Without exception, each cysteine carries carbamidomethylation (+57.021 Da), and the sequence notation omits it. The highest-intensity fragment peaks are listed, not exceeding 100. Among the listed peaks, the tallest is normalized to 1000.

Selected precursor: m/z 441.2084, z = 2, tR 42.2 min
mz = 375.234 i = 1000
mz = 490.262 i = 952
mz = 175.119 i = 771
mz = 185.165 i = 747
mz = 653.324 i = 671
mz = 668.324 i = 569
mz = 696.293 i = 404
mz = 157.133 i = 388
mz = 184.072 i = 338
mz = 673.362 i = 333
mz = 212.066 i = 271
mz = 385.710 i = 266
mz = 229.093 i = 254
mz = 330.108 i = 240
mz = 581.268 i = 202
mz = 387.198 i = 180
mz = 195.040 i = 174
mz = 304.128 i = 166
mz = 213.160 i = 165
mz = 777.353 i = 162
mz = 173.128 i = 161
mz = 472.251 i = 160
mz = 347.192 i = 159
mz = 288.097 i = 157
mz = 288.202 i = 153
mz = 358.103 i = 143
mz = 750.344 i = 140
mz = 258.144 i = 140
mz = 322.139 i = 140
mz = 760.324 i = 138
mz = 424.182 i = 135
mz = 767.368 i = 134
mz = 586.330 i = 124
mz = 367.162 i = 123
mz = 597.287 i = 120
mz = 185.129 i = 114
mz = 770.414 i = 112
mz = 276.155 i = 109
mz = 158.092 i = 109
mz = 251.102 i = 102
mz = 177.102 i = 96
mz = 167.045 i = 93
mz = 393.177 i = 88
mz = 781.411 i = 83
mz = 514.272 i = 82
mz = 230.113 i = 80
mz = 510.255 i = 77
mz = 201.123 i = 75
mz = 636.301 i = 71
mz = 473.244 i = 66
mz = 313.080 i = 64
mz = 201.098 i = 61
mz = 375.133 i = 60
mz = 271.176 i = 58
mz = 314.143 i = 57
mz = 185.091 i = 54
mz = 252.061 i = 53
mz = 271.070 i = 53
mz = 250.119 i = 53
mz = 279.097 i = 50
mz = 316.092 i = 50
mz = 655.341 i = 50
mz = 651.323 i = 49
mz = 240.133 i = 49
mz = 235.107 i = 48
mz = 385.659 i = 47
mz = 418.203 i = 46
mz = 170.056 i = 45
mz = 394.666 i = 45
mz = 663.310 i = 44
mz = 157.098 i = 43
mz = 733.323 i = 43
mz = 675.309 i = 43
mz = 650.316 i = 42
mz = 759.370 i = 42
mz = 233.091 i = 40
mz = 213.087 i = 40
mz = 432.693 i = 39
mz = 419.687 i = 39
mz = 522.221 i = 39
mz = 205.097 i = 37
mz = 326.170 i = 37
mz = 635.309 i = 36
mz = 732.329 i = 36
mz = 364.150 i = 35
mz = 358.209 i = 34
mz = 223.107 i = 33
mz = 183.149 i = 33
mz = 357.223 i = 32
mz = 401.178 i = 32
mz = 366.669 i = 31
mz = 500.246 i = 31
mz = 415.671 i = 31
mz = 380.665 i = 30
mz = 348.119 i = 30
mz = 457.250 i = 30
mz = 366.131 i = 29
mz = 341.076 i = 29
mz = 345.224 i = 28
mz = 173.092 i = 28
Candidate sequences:
* NNYDSIR - 99%
Monoisotopic mass: 880.4039 Da | Precursor mass error: -1.9 ppm | Matched intensity: 37% | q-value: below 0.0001 | From protein: Oligopeptide/dipeptide uptake family ABC transporter, periplasmic substrate-binding protein (yejA, Q5LMM6) | Protein positions: 284-290 | Organism: Ruegeria pomeroyi | Neutral mass: 880.402 Da | Order not fixed by the main ion series: none
Assignments:
ion	m/z
y3	375.23
y4	490.26
y1	175.12
y5	653.32
b2-NH3	212.07
b2	229.09
y4-H2O	472.25
y2	288.20
y6-NH3	750.34
y6	767.37
y1-NH3	158.09
y5-NH3	636.30
a2	201.10
b3-NH3	375.13
y2-NH3	271.18
prec-NH3²⁺	432.69
y5-H2O	635.31
y3-NH3	358.21
y3-H2O	357.22
internal YDS-H2O	348.12
internal YDS	366.13

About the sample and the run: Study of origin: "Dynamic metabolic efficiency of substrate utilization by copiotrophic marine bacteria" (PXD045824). Species listed for the study: Alteromonas macleodii and Ruegeria pomeroyi DSS-3. Conditions of this sample: strain: DSS-3; material: cells; medium: acetate. Proteins were subjected to digestion with trypsin. Note that the instrument was Orbitrap Fusion.